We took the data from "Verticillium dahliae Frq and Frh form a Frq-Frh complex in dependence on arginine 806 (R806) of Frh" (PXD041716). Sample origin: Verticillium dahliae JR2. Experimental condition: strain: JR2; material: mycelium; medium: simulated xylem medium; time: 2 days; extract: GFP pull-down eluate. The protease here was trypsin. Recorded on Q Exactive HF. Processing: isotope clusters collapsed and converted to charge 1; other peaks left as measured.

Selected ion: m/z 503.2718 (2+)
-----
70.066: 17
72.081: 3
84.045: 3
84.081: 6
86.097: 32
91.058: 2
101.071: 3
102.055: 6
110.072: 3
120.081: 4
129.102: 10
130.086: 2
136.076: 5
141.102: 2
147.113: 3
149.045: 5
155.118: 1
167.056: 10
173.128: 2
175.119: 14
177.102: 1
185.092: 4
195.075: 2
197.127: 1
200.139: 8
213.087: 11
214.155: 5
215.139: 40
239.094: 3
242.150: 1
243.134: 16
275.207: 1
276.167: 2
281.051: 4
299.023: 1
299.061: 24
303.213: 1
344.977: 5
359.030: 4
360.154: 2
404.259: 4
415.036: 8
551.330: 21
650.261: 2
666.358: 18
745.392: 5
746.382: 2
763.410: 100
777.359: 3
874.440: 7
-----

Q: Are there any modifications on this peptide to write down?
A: The answer is no.

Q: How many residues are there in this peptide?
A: The peptide has 8 residues.

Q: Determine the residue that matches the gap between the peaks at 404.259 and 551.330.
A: Measured gap 147.071 versus residue mass 147.068: a match to phenylalanine (F).

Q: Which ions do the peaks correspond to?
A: 175.119 (y1); 303.213 (y2); 404.259 (y3); 551.330 (y4); 276.167 (y4^2); 666.358 (y5); 763.410 (y6); 243.134 (b2); 745.392 (y6-18); 746.382 (y6-17); 874.440 (y7-18); 215.139 (a2); 185.092 (PD-28 internal); 213.087 (PD internal); 360.154 (PDF internal); 70.066 (imm(P)); 84.045 (imm(E-18)); 84.081 (imm(K-17)); 86.097 (imm(L/I)); 102.055 (imm(E)); 120.081 (imm(F))

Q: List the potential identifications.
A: LEPDFTKR (confidence 0.99)

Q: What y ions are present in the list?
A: y1, y2, y3, y4, y5 and y6.